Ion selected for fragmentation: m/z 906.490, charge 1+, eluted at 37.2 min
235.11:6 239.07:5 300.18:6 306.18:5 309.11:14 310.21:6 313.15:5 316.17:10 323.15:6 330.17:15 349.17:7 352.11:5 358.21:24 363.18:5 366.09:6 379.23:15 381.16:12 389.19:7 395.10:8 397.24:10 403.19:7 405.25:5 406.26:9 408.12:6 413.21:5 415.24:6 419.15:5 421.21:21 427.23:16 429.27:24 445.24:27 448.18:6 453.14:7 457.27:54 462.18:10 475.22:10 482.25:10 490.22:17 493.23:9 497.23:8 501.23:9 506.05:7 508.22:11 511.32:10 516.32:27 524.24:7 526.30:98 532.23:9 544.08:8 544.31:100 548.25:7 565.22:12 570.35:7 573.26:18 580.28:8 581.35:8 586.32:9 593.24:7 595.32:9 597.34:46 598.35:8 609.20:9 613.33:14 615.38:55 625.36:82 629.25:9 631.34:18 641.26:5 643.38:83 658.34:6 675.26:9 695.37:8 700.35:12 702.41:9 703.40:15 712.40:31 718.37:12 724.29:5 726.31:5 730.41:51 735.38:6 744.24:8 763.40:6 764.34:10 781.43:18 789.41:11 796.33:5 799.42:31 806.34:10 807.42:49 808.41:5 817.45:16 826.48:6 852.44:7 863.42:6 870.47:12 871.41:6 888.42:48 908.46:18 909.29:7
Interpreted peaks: [(363.18, "y4"), (807.42, "y8"), (310.21, "b3 +VPI"), (457.27, "b4 +F"), (544.31, "b5 +S"), (643.38, "b6 +V"), (730.41, "b7 +S"), (817.45, "b8 +S"), (789.41, "y8-H2O"), (526.30, "b5-H2O"), (625.36, "b6-H2O"), (712.40, "b7-H2O"), (799.42, "b8-H2O"), (516.32, "a5"), (615.38, "a6"), (702.41, "a7"), (358.21, "internal PIF"), (421.21, "internal FSVS"), (445.24, "internal PIFS"), (631.34, "internal PIFSVS"), (808.41, "y8 isotope")]
Ranked matches:
1) VPIFSVSSA - 99%
Molecular formula: C42H67N9O13
Monoisotopic mass: 905.4858 Da
Matched intensity: 51%
Protein's organism: Homo sapiens
Order not shown by the fragments: P2-I3

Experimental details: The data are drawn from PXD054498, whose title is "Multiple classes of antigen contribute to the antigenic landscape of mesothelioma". Biological source: Homo sapiens. Sample conditions: material: pleural effusion cells; clinical group: epithelioid malignant pleural mesothelioma; extract: HLA class I peptides (W6/32 immunoprecipitation). No protease was added before measurement. Note that the instrument was Bruker Daltonics timsTOF series.